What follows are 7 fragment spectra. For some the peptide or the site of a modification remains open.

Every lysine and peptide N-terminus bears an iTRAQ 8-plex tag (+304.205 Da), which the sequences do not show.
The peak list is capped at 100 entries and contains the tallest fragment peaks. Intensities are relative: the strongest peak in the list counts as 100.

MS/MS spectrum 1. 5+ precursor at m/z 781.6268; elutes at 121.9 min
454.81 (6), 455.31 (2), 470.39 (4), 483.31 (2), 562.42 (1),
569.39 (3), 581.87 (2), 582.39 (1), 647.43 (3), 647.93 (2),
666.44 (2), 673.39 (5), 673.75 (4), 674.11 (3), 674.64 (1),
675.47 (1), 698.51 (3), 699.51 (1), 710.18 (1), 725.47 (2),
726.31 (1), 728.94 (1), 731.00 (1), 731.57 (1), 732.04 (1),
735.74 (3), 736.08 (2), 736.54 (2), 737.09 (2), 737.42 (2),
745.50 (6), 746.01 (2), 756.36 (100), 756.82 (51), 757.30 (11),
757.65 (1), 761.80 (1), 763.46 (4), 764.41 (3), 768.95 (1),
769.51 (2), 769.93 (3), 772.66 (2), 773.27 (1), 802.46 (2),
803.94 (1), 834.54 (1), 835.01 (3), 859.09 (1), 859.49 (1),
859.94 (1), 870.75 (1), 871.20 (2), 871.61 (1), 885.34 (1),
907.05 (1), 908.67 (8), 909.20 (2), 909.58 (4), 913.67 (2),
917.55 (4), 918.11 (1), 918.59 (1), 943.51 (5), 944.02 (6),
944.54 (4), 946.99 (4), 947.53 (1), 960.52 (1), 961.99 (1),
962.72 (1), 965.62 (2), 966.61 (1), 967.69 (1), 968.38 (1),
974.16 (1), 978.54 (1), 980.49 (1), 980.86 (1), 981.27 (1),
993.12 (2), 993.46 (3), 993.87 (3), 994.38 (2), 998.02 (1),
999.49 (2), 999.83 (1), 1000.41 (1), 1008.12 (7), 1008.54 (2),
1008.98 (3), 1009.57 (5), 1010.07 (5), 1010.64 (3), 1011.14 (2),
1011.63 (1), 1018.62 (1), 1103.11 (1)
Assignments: 470.39 -> y4 | 569.39 -> y5 | 698.51 -> y6 | 699.51 -> y6 isotope | 745.50 -> b5 | 908.67 -> y8 | 965.62 -> y9 | 966.61 -> y9 isotope
Best match: GVNIGGAGSYIYEKPPTEAPQVTGPIEVPVVR with an M+1 precursor
Reliability: uncertain
Other contenders: GVNIGGAGSYIYEKPPTEAPQ[+0.9840]VTGPIEVPVVR - outside chance
A deamidated peptide is hard to tell from a heavier isotope of the unmodified one.

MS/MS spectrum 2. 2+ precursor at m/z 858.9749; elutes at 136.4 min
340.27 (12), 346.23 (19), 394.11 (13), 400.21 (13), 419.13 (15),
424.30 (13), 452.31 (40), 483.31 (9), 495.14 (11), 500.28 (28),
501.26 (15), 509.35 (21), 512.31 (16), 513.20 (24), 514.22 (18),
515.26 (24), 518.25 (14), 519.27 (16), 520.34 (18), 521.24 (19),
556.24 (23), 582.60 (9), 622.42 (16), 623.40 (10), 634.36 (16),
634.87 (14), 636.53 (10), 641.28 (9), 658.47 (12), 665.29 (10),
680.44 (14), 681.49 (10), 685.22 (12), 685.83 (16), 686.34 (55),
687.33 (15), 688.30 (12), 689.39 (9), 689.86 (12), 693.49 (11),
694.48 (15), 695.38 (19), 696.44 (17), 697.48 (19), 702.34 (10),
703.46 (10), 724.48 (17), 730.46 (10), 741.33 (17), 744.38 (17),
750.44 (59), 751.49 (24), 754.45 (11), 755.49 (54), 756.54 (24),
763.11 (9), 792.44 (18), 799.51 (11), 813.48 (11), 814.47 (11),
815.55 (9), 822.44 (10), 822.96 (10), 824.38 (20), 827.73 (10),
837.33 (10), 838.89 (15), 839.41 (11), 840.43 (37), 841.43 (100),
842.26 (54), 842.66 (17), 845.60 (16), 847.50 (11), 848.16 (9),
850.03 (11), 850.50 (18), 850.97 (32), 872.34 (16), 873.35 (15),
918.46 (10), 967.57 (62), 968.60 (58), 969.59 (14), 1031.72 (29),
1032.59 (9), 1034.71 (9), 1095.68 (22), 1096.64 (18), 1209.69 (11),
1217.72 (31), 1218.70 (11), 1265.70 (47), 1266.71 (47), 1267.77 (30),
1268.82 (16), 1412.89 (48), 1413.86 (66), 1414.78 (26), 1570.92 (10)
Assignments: 400.21 -> y6 2+ | 424.30 -> a1 | 452.31 -> b1 | 500.28 -> y4 | 509.35 -> b2 | 622.42 -> b3 | 686.34 -> y5 | 687.33 -> y5 isotope | 750.44 -> b4 | 751.49 -> b4 isotope | 799.51 -> y6 | 847.50 -> b5 | 850.03 -> p-H2O 2+ | 967.57 -> y8 | 1031.72 -> b7 | 1032.59 -> b7 isotope | 1095.68 -> y9 | 1096.64 -> y9 isotope | 1217.72 -> b8 | 1218.70 -> b8 isotope | 1265.70 -> y11 | 1266.71 -> y11 isotope
Best match: FGLQPALWPMPR
Reliability: secure
Other contenders: -

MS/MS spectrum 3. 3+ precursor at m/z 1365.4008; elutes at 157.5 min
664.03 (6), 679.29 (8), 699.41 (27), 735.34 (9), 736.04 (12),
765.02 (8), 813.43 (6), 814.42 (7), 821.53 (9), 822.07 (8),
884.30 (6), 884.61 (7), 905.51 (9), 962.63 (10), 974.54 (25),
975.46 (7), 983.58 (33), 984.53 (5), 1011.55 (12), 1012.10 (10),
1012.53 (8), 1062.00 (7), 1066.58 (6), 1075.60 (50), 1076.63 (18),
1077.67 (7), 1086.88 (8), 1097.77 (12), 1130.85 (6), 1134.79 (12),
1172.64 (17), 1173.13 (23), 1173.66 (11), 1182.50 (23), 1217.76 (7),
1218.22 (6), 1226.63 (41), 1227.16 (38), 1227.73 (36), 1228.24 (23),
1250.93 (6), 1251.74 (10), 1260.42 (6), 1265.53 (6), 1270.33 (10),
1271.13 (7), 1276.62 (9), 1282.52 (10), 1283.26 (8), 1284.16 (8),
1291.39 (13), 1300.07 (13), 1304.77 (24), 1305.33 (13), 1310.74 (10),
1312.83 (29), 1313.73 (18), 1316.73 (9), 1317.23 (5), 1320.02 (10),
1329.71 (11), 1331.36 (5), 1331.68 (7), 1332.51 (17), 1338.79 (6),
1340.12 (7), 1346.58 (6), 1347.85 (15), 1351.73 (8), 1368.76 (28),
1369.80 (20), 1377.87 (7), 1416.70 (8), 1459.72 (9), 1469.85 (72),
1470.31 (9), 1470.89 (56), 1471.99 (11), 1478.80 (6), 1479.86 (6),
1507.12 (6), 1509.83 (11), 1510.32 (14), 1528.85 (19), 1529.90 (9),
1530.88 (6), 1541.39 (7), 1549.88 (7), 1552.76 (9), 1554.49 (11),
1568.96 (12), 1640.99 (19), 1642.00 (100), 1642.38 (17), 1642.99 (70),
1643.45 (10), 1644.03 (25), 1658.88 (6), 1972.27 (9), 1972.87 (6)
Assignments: 679.29 -> y6 | 905.51 -> y18 2+ | 962.63 -> b7 | 974.54 -> y9 | 975.46 -> y9 isotope | 1011.55 -> y20 2+ | 1062.00 -> y21 2+ | 1075.60 -> b8 | 1076.63 -> b8 isotope | 1172.64 -> b9 | 1217.76 -> y24-H2O 2+ | 1226.63 -> y24 2+ | 1283.26 -> y25 2+ | 1312.83 -> b24 2+ | 1316.73 -> a11 | 1351.73 -> y13-NH3 | 1368.76 -> y13 | 1369.80 -> y13 isotope | 1469.85 -> y14 | 1509.83 -> y30 2+ | 1528.85 -> b13 | 1529.90 -> b13 isotope | 1568.96 -> y15 | 1642.00 -> b14 | 1658.88 -> y33 2+
Best match: AMQAAGQIPATALLPTMTPDGLAVTPTPVPVVGSQMTR with an M+1 precursor
Reliability: probable
Other contenders: -

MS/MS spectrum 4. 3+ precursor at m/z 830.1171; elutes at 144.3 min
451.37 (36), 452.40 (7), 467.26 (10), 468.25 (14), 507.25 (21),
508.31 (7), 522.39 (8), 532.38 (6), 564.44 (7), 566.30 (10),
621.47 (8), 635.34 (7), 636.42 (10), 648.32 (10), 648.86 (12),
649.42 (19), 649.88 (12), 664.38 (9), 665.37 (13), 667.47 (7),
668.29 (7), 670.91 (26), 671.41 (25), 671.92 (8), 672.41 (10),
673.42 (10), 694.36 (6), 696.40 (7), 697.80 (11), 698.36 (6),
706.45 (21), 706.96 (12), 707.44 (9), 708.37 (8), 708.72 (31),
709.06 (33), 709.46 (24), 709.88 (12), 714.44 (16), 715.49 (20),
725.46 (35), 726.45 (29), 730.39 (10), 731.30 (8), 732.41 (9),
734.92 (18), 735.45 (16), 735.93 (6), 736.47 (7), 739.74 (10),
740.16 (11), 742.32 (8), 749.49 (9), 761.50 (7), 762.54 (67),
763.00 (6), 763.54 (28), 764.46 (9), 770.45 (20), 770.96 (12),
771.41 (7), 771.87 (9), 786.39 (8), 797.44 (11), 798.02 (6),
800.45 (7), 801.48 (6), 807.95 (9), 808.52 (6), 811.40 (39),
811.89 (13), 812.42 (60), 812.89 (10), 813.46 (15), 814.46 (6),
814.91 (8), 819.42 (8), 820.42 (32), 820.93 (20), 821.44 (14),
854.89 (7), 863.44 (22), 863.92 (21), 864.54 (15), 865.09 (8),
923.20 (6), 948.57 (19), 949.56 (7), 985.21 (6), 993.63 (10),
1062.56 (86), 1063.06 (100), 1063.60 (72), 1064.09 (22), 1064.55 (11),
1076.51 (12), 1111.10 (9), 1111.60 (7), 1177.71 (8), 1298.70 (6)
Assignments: 451.37 -> y1 | 452.40 -> y1 isotope | 566.30 -> y2 | 665.37 -> y3 | 670.91 -> b9 2+ | 706.45 -> b10 2+ | 714.44 -> b4-H2O | 715.49 -> b4-NH3 | 732.41 -> b4 | 734.92 -> b11 2+ | 761.50 -> b12-H2O 2+ | 762.54 -> y4 | 770.45 -> b12 2+ | 863.44 -> b14 2+ | 948.57 -> y6 | 949.56 -> y6 isotope | 1076.51 -> y8 | 1177.71 -> b8
Best match: LLSNLFANYAGADAPVDK with an M+1 precursor
Reliability: favoured
Other contenders: LLSNLFAN[+0.9840]YAGADAPVDK - outside chance

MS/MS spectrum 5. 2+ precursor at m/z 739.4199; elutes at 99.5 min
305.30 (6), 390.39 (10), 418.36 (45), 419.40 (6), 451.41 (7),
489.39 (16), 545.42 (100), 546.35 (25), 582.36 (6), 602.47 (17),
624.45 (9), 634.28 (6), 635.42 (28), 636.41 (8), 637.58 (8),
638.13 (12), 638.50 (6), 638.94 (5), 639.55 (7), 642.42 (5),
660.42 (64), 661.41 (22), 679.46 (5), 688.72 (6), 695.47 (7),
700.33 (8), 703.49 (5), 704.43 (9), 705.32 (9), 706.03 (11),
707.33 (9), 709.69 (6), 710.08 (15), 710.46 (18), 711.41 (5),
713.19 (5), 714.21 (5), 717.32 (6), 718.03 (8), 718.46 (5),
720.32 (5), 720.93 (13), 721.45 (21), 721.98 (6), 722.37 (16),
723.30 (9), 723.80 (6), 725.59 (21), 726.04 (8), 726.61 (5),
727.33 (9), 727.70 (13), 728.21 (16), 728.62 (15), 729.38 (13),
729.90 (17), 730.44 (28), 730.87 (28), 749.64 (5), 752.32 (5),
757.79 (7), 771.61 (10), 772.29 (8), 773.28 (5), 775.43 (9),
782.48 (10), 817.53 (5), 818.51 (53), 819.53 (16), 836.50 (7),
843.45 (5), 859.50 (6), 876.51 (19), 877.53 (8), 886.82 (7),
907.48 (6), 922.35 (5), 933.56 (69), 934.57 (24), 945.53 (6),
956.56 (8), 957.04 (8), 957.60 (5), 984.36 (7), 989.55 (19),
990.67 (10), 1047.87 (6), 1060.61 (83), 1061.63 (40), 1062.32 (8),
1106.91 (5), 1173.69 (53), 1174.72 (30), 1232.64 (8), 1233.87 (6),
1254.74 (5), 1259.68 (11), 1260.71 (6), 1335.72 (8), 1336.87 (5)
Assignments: 390.39 -> a1 | 418.36 -> b1 | 419.40 -> b1 isotope | 489.39 -> b2 | 545.42 -> y5 | 546.35 -> y5 isotope | 602.47 -> b3 | 642.42 -> y6-H2O | 660.42 -> y6 | 661.41 -> y6 isotope | 703.49 -> b4 | 730.44 -> p-H2O 2+ | 775.43 -> y7 | 818.51 -> b5 | 819.53 -> b5 isotope | 859.50 -> y8-NH3 | 876.51 -> y8 | 877.53 -> y8 isotope | 933.56 -> b6 | 934.57 -> b6 isotope | 989.55 -> y9 | 990.67 -> y9 isotope | 1060.61 -> y10 | 1061.63 -> y10 isotope | 1232.64 -> b9
Best match: IALTDN[+0.9840]SLVAR
Reliability: secure
Other contenders: -

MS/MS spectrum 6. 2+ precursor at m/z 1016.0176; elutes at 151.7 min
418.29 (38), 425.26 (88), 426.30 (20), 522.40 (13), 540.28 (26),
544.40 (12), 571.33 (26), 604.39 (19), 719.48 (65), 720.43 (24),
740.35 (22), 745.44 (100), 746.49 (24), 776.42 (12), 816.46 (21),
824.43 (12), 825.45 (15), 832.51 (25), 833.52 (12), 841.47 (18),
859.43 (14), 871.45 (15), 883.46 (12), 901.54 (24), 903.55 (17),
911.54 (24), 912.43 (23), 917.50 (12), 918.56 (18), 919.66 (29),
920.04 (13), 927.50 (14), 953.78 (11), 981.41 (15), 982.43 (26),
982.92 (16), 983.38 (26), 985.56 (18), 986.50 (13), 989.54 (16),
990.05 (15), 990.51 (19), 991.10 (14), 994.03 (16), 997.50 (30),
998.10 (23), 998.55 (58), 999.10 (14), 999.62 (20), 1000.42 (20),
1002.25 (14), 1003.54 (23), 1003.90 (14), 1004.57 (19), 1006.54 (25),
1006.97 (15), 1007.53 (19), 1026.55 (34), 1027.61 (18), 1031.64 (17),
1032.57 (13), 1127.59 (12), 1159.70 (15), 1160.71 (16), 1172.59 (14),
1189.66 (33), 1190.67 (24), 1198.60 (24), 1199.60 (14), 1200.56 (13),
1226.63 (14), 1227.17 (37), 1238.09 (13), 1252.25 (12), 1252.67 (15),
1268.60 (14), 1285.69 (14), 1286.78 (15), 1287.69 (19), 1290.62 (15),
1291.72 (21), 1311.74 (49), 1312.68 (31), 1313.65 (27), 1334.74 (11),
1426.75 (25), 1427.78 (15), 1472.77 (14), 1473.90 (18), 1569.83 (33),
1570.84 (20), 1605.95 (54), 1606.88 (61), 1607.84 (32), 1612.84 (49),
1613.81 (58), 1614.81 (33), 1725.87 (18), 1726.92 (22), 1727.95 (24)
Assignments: 418.29 -> b1 | 425.26 -> y3 | 426.30 -> y3 isotope | 540.28 -> y4 | 604.39 -> b2 | 719.48 -> b3 | 720.43 -> b3 isotope | 740.35 -> y6 | 832.51 -> b4 | 833.52 -> b4 isotope | 871.45 -> y7 | 903.55 -> b5 | 1006.54 -> p-H2O 2+ | 1031.64 -> b6 | 1032.57 -> b6 isotope | 1127.59 -> y9 | 1159.70 -> b7 | 1198.60 -> y10 | 1199.60 -> y10 isotope | 1311.74 -> y11 | 1312.68 -> y11 isotope | 1426.75 -> y12 | 1427.78 -> y12 isotope | 1472.77 -> b10-H2O | 1473.90 -> b10-NH3 | 1605.95 -> b11 | 1606.88 -> b11 isotope | 1612.84 -> y13 | 1613.81 -> y13 isotope
Best match: IWDLAQQMSLN[+0.9840]SYR with an M+1 precursor
Reliability: probable
Other contenders: -

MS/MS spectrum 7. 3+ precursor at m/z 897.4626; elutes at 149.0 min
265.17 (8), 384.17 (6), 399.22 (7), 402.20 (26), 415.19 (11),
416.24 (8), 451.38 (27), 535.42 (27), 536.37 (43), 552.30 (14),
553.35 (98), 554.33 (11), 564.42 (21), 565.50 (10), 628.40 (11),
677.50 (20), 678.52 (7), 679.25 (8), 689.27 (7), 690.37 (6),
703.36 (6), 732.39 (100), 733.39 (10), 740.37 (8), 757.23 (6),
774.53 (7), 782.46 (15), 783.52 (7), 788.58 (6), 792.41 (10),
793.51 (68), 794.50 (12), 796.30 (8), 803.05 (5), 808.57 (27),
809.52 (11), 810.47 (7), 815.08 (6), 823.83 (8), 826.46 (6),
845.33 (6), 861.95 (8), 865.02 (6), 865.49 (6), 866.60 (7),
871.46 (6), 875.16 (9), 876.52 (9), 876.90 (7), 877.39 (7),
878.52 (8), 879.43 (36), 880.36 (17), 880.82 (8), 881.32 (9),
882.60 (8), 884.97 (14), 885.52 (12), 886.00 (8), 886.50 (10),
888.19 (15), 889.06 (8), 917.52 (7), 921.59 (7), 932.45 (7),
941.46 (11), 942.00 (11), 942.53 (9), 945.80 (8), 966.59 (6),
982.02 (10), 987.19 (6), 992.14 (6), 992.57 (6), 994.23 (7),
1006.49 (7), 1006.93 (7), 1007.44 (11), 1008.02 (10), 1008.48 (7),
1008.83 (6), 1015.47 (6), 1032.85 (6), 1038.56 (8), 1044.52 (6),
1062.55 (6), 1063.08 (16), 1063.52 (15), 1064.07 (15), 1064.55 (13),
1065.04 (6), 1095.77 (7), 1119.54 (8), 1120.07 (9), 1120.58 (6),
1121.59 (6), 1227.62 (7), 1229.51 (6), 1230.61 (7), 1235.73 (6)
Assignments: 451.38 -> y1 | 536.37 -> a2 | 564.42 -> b2 | 565.50 -> b2 isotope | 677.50 -> y3-H2O | 679.25 -> b3 | 808.57 -> y4 | 884.97 -> b12 2+ | 921.59 -> y5 | 941.46 -> b13 2+ | 1063.52 -> y15 2+ | 1120.07 -> b16 2+
Best match: MQDDYDRIQLADLLEDK with an M+1 precursor
Reliability: uncertain
Other contenders: MQDDYDRIQ[+0.9840]LADLLEDK - outside chance
A deamidated peptide is hard to tell from a heavier isotope of the unmodified one.

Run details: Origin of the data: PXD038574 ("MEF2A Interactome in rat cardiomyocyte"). Sample from Rattus norvegicus. Affinity purification of Flag-tagged MEF2A from primary neonatal rat cardiomyocytes was used to define the MEF2A interactome. Conditions of this sample: strain: Sprague Dawley; material: primary neonatal cardiomyocytes; treatment: anti-Flag immunoprecipitation; medium: DMEM/F12 with 10% fetal bovine serum; mixed conditions: 3 Flag-MEF2A transfected and 3 non-transfected control IPs. The peptides result from digestion with trypsin. These are CID spectra acquired on Orbitrap Fusion. The fragment scans are low resolution (about ±0.5 m/z).